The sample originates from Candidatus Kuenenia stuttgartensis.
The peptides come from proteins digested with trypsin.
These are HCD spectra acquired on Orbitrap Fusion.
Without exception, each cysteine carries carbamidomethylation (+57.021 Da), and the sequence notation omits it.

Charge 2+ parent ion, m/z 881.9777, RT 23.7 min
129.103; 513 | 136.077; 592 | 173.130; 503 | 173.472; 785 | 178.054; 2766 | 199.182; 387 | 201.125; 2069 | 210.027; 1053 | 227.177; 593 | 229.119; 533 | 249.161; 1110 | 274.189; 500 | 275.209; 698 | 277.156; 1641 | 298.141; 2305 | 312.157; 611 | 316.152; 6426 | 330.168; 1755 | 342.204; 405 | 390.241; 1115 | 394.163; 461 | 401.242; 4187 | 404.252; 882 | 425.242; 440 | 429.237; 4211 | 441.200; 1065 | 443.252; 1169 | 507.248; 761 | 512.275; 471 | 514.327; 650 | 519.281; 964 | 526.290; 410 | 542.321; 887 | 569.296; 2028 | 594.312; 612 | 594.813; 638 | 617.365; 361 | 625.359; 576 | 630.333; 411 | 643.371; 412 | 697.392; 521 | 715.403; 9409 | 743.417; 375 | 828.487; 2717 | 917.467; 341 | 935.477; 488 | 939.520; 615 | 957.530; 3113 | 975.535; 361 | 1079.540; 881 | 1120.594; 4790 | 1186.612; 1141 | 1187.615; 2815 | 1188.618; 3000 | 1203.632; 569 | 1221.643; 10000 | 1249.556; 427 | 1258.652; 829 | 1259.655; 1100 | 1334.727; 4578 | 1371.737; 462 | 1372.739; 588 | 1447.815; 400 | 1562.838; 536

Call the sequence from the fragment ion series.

The precursor is at m/z 881.9777, its charge is 2+, and its neutral mass is 1761.941 Da.

The y ions, taken from the C-terminus, build up from water plus a proton (19.018):
y2 275.209: +256.191 = maybe K + K
y3 404.252: +129.043 = E
y4 519.281: +115.029 = D
y6 715.403: +196.122 = maybe P + V; order not shown
y7 828.487: +113.084 = L/I
y8 957.530: +129.043 = E
y9 1120.594: +163.064 = Y
y10 1221.643: +101.049 = T
y11 1334.727: +113.084 = L/I
y12 1447.815: +113.088 = L/I
y13 1562.838: +115.023 = D
Taking the last y ion from MH+ leaves 200.11 = maybe L/I + S, or T + V; order not shown

Series: b; read from: N-terminus; start: a proton (1.007):
b2 201.125: +200.118 = maybe L/I + S, or T + V; order not shown
b3 316.152: +115.027 = D
b4 429.237: +113.085 = L/I
b5 542.321: +113.084 = L/I
b6 643.371: +101.050 = T
b8 935.477: +292.106 = maybe E + Y; order not shown

That gives {200.118}DLLTYEL{196.122}DE{256.191}; these steps do not settle the rest. Read L as L or I.

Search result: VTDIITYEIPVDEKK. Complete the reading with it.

200.118 = VT (calculated 200.116)
196.122 = PV (calculated 196.121)
256.191 = KK (calculated 256.190)
Calculated mass 1761.940 Da; observed 1761.941 Da.

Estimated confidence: 99%
Matched peaks: 1221.643 -> y10+, 715.403 -> y6+, 316.152 -> b3+, 1120.594 -> y9+, 1334.727 -> y11+, 429.237 -> b4+, 401.242 -> a4+, 957.530 -> y8+, 828.487 -> y7+, 298.141 -> b3-H2O+, 201.125 -> b2+, 569.296 -> internal PVDEK, 330.168 -> internal TDI, 443.252 -> internal TDII, 441.200 -> internal PVDE, 519.281 -> y4+, 542.321 -> b5+, 404.252 -> y3+, 507.248 -> internal ITYE, 275.209 -> y2+, 514.327 -> a5+, 939.520 -> y8-H2O+, 312.157 -> internal PVD, 227.177 -> internal II, 136.077 -> imm(Y), 625.359 -> b6-H2O+, 1203.632 -> y10-H2O+, 1562.838 -> y13+, 229.119 -> internal DI, 697.392 -> y6-H2O+, 129.103 -> y1-H2O+, 173.130 -> a2+, 935.477 -> b8+, 394.163 -> internal TYE, 425.242 -> internal IPVD, 643.371 -> b6+, 342.204 -> internal DII, 1447.815 -> y12+, 199.182 -> internal II-CO, 917.467 -> b8-H2O+